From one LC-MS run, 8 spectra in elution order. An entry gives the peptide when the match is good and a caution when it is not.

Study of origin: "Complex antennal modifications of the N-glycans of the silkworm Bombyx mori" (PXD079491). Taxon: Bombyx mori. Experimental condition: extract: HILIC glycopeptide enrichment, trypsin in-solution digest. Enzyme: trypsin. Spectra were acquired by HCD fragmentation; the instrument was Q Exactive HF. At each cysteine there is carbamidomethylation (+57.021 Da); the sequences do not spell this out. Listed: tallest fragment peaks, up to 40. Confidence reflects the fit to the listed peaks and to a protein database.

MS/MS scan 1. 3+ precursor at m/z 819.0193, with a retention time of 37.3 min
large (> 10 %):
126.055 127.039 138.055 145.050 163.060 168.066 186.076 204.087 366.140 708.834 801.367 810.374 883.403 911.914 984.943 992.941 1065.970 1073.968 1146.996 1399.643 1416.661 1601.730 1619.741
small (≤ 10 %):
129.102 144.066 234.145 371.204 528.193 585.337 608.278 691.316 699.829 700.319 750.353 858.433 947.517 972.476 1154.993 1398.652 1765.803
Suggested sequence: ESLDN[Glycan:HexNAc2Hex3Fuc1]GTDTIHSK (90%)
Molecular formula: C97H159N19O54
Theoretical neutral mass: 2454.0280 Da
Source protein: Laminin subunit alpha (A0A8R2LYW9)
Neutral mass: 2454.036 Da
Peak assignments:
- y1-18, 129.102
- ox HexNAc fragment, 138.055
- ox HexNAc fragment, 144.066
- ox HexNAc-2H2O, 168.066
- ox HexNAc-H2O, 186.076
- ox HexNAc, 204.087
- y2, 234.145
- ox HexHexNAc, 366.140
- y3, 371.204
- ox Hex2HexNAc, 528.193
- y5, 585.337
- Y2(3+), 608.278
- Y0(2+), 708.834
- Y1(2+), 810.374
- y8, 858.433
- Y1+Fuc(2+), 883.403
- Y2(2+), 911.914
- y9, 972.476
- Y2+Fuc(2+), 984.943
- Y3(2+), 992.941
- Y4(2+), 1073.968
- Y5(2+), 1154.993
- Y0, 1416.661
- Y1, 1619.741
- Y1+Fuc, 1765.803

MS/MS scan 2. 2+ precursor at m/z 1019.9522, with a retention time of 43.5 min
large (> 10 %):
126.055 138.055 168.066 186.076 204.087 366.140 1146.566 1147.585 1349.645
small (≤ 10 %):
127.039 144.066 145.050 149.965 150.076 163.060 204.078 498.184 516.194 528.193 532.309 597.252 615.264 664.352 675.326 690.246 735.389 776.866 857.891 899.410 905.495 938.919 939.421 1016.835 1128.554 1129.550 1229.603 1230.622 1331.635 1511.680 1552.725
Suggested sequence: EAEDAVANVTK, glycosylated (about 892 Da of glycan, composition uncertain) (90%)
Neutral mass: 2037.890 Da
Peak assignments:
- ox HexNAc fragment, 138.055
- ox HexNAc fragment, 144.066
- ox HexNAc-2H2O, 168.066
- ox HexNAc-H2O, 186.076
- ox HexNAc, 204.087
- ox HexHexNAc, 366.140
- b5-18, 498.184
- b5, 516.194
- ox Hex2HexNAc, 528.193
- y5, 532.309
- b6-18, 597.252
- b6, 615.264
- Y1(2+), 675.326
- Y2(2+), 776.866
- Y3(2+), 857.891
- b9, 899.410
- Y4(2+), 938.919
- Y4(2+) 13C, 939.421
- Y0, 1146.566
- Y1, 1349.645
- Y2, 1552.725

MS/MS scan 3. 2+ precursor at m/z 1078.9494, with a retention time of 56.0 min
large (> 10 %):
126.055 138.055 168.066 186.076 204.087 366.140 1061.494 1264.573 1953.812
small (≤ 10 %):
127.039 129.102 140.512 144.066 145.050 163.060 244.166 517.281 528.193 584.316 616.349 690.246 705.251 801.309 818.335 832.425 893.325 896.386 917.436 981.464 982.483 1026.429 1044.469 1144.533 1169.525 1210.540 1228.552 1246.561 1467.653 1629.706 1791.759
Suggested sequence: N[Glycan:HexNAc3Hex3]DTDVCIPK (90%)
Molecular formula: C85H141N15O47S
Theoretical neutral mass: 2155.8825 Da
Source protein: Zonadhesin-like (A0A8R2R4Q9)
Neutral mass: 2155.884 Da
Peak assignments:
- y1-18, 129.102
- ox HexNAc fragment, 138.055
- ox HexNAc fragment, 144.066
- ox HexNAc-2H2O, 168.066
- ox HexNAc-H2O, 186.076
- ox HexNAc, 204.087
- y2, 244.166
- ox HexHexNAc, 366.140
- y4, 517.281
- ox Hex2HexNAc, 528.193
- y5, 616.349
- b6, 705.251
- b7-17, 801.309
- b7, 818.335
- y7, 832.425
- Y4(2+), 896.386
- Y0, 1061.494
- Y1, 1264.573
- Y2, 1467.653
- Y3, 1629.706
- Y4, 1791.759
- Y5, 1953.812

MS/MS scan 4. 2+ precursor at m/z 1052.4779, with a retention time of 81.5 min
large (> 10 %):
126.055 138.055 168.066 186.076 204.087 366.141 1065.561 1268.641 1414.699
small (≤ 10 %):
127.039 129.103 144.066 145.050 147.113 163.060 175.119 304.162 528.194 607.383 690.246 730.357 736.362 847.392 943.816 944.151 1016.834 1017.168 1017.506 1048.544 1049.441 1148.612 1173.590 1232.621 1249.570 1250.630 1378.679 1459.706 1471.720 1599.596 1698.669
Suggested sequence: NNTEFLTVK, glycosylated (about 1038 Da of glycan, composition uncertain) (90%)
Neutral mass: 2102.941 Da
Peak assignments:
- y1-18, 129.103
- ox HexNAc fragment, 138.055
- ox HexNAc fragment, 144.066
- y1, 147.113
- ox HexNAc-2H2O, 168.066
- ox HexNAc-H2O, 186.076
- ox HexNAc, 204.087
- ox HexHexNAc, 366.141
- ox Hex2HexNAc, 528.194
- y5, 607.383
- Y2(2+), 736.362
- Y0, 1065.561
- Y1, 1268.641
- Y1+Fuc, 1414.699
- Y2, 1471.720

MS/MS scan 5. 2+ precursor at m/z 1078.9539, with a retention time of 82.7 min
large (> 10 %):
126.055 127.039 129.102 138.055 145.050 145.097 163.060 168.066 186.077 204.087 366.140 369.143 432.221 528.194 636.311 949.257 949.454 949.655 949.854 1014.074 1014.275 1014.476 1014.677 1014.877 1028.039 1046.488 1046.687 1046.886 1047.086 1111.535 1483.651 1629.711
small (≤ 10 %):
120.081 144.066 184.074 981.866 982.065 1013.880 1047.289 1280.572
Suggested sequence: none found
Neutral mass: 2155.893 Da

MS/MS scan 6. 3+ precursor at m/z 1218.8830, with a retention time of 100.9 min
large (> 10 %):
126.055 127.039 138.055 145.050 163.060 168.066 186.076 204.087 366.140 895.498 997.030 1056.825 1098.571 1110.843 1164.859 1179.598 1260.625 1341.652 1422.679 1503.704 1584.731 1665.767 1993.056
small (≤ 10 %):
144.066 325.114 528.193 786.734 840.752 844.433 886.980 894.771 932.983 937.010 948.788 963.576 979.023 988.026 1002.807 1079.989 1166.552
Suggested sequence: not identified
Neutral mass: 3653.627 Da

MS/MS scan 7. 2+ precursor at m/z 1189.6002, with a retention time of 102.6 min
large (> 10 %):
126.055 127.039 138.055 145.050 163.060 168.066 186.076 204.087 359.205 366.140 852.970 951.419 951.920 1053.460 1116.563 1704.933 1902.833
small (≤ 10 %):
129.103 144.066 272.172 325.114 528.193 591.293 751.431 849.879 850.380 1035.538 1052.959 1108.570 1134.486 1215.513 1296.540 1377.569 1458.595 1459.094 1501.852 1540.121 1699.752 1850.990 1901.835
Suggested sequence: no peptide assigned
Neutral mass: 2377.186 Da

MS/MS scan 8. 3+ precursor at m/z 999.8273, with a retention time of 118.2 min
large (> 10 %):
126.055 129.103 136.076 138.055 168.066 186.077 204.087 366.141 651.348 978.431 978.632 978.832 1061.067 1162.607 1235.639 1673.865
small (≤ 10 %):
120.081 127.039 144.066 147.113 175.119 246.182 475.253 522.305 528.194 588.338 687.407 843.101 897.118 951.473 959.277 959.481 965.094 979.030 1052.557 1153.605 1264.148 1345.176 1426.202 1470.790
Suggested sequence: ISIAHEPNATSAELVINDVK, glycosylated (about 876 Da of glycan, composition uncertain) (90%)
Neutral mass: 2996.460 Da
Peak assignments:
- y1-18, 129.103
- ox HexNAc fragment, 138.055
- ox HexNAc fragment, 144.066
- y1, 147.113
- ox HexNAc-2H2O, 168.066
- ox HexNAc-H2O, 186.077
- ox HexNAc, 204.087
- y2, 246.182
- ox HexHexNAc, 366.141
- y4, 475.253
- b5, 522.305
- ox Hex2HexNAc, 528.194
- y5, 588.338
- b6, 651.348
- y6, 687.407
- Y2(3+), 843.101
- Y3(3+), 897.118
- Y0(2+), 1061.067
- Y1(2+), 1162.607
- Y1+Fuc(2+), 1235.639
- Y2(2+), 1264.148
- Y3(2+), 1345.176
- Y4(2+), 1426.202
- y14, 1470.790